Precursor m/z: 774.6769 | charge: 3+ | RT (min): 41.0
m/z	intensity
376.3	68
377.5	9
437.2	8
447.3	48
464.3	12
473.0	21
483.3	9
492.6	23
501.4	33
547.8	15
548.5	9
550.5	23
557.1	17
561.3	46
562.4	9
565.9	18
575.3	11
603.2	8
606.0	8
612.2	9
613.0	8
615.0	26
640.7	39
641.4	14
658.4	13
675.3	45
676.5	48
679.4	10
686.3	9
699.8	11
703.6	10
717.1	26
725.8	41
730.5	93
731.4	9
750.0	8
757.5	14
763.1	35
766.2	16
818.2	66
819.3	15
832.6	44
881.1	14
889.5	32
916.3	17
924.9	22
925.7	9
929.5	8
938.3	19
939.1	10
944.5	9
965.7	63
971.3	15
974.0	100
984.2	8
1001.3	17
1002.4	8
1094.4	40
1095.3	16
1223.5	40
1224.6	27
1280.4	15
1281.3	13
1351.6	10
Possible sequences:
1. (tmt)-TEDGGEFEEGAS(ph)ENNAK(tmt) [99%]
Molecular formula: C87[13C]8H147N22[15N]2O41P
Theoretical neutral mass: 2321.0102 Da
Precursor error: -0.6 ppm
Intensity explained: 66%
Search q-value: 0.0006
Taxon: Homo sapiens
Neutral mass: 2321.009 Da
Ions assigned:
376.3	68	y1
377.5	9	y1+i
437.2	8	y6-98(2+)
447.3	48	y2
464.3	12	?
473.0	21	?
483.3	9	?
492.6	23	?
501.4	33	y8-98(2+)
547.8	15	b8(2+)
548.5	9	?
550.5	23	y8(2+)
557.1	17	b3-18
561.3	46	y3
562.4	9	y3+i
565.9	18	y9-98(2+)
575.3	11	b3
603.2	8	b9-18(2+)
606.0	8	y9-18(2+)
612.2	9	b9(2+)
613.0	8	?
615.0	26	y9(2+)
640.7	39	b10(2+)
641.4	14	?
658.4	13	y4-17
675.3	45	y4
676.5	48	b11(2+)
679.4	10	y10(2+)
686.3	9	?
699.8	11	?
703.6	10	?
717.1	26	?
725.8	41	?
730.5	93	?
731.4	9	?
750.0	8	?
757.5	14	?
763.1	35	?
766.2	16	?
818.2	66	b6
819.3	15	b6+i
832.6	44	b14-98(2+)
881.1	14	?
889.5	32	b15-98(2+)
916.3	17	?
924.9	22	b16-98(2+)
925.7	9	?
929.5	8	b15-18(2+)
938.3	19	b15(2+)
939.1	10	?
944.5	9	y7-98
965.7	63	?
971.3	15	y6
974.0	100	b16(2+)
984.2	8	?
1001.3	17	?
1002.4	8	?
1094.4	40	b8
1095.3	16	b8+i
1223.5	40	b9
1224.6	27	b9+i
1280.4	15	b10
1281.3	13	b10+i
1351.6	10	b11

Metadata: Sample species: Homo sapiens. Sample conditions: strain: HEK293T; material: cells; extract: phosphopeptide enrichment (Fe-NTA); fraction: 1. The protease used was trypsin. Instrument: Orbitrap Fusion Lumos (fragmentation by CID). Fragment tolerance: 0.5 m/z.